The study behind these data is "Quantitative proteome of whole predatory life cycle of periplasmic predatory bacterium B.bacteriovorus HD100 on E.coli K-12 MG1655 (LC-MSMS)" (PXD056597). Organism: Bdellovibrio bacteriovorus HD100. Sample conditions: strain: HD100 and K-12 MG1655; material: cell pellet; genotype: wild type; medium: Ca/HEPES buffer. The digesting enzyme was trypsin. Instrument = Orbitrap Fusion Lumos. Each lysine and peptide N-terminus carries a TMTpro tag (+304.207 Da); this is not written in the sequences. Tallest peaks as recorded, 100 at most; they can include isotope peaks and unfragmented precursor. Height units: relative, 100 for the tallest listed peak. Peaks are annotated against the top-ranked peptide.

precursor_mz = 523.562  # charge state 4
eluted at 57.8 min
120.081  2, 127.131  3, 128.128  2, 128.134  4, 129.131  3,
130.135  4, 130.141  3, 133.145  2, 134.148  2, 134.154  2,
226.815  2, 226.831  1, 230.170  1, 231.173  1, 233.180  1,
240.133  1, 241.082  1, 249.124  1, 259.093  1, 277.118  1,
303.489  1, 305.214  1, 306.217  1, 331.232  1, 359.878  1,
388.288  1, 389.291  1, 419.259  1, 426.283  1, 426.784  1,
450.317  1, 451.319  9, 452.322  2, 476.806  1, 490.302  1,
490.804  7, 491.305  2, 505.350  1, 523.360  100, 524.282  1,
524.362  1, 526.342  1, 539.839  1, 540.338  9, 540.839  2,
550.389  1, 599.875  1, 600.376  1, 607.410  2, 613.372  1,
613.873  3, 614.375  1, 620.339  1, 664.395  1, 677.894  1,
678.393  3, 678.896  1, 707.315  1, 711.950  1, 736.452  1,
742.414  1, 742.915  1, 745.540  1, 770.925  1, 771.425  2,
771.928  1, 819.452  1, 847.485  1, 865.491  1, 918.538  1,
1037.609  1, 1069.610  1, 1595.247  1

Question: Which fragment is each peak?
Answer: 451.319 is y1 +K | 550.389 is y2 +V | 607.410 is y3 +G | 736.452 is y4 +E | 865.491 is y5 +E | 419.259 is b1 +N | 426.283 is b2(2+) +K | 490.804 is b3(2+) +E | 540.338 is b4(2+) +V | 613.873 is b5(2+) +F | 678.393 is b6(2+) +E | 742.915 is b7(2+) +E | 771.425 is b8(2+) +G | 847.485 is y5-H2O | 241.082 is internal EE-H2O | 249.124 is internal FE-CO | 259.093 is internal EE | 277.118 is internal FE | 120.081 is imm(F) | 305.214 is intact tag | 127.131 is reporter | 128.128 is reporter | 128.134 is reporter | 129.131 is reporter | 130.135 is reporter | 130.141 is reporter | 133.145 is reporter | 134.148 is reporter | 134.154 is reporter | 306.217 is intact tag isotope | 426.784 is b2(2+) isotope | 452.322 is y1 isotope | 491.305 is b3(2+) isotope | 540.839 is b4(2+) isotope | 614.375 is b5(2+) isotope | 678.896 is b6(2+) isotope | 771.928 is b8(2+) isotope

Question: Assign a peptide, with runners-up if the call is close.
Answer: NKEVFEEGVK
Match probability: 99%
Also possible: none in contention

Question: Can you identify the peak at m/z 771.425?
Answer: The annotation at m/z 771.425 is b8(2+), which stands for the first 8 residues (NKEVFEEG), charge 2+.

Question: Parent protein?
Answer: Electron transfer flavoprotein-ubiquinone oxidoreductase (etf-QO, Q6MPB3), residues 227 to 236.

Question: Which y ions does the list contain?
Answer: y1, y2, y3, y4 and y5.

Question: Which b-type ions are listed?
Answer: b1, b2, b3, b4, b5, b6, b7 and b8.